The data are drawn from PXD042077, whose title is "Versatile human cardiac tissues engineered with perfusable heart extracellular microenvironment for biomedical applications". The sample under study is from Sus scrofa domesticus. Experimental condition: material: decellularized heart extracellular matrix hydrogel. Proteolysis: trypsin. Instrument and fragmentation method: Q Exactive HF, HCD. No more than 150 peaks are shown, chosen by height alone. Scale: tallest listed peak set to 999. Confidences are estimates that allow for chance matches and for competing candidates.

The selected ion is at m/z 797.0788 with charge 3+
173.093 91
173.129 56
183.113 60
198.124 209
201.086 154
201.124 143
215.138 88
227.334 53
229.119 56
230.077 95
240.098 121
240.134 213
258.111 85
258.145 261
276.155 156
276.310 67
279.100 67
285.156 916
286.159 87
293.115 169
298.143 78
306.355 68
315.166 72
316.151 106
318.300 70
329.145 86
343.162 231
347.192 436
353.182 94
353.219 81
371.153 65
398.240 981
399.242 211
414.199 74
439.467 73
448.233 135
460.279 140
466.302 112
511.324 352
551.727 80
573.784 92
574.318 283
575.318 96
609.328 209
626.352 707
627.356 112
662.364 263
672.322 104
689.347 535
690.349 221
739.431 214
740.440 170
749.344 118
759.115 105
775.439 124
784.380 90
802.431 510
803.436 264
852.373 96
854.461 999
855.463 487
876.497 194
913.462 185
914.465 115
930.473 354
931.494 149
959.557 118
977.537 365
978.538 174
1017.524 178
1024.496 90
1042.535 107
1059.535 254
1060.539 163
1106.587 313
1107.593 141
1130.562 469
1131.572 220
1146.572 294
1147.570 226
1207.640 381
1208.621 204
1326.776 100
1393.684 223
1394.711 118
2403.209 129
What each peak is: AE-CO internal = 173.093 | AE internal = 201.086 | LD-CO internal = 201.124 | LD internal = 229.119 | DN internal = 230.077 | EQ-H2O internal = 240.098 | EQ internal = 258.111 | y2-H2O = 258.145 | y2 = 276.155 | DY internal = 279.100 | b2 = 285.156 | b2 M+1 = 286.159 | YE internal = 293.115 | AEQ internal = 329.145 | LDN internal = 343.162 | y3 = 347.192 | b3 = 398.240 | b3 M+1 = 399.242 | DNIA internal = 414.199 | y4 = 460.279 | b4 = 511.324 | y5 = 574.318 | y5 M+1 = 575.318 | b5-NH3 = 609.328 | b5 = 626.352 | b5 M+1 = 627.356 | y6-NH3 = 672.322 | y6 = 689.347 | y6 M+1 = 690.349 | b6 = 739.431 | b6 M+1 = 740.440 | y7 = 802.431 | y7 M+1 = 803.436 | b7 = 854.461 | b7 M+1 = 855.463 | y8-NH3 = 913.462 | y8-NH3 M+1 = 914.465 | b8 = 1017.524 | y9 = 1059.535 | y9 M+1 = 1060.539 | y10 = 1130.562 | y10 M+1 = 1131.572 | b9 = 1146.572 | b9 M+1 = 1147.570
Proposed sequence: [+57.0215]-LNLLDLDYELAEQLDNIAEK
Confidence: medium
Other candidates: none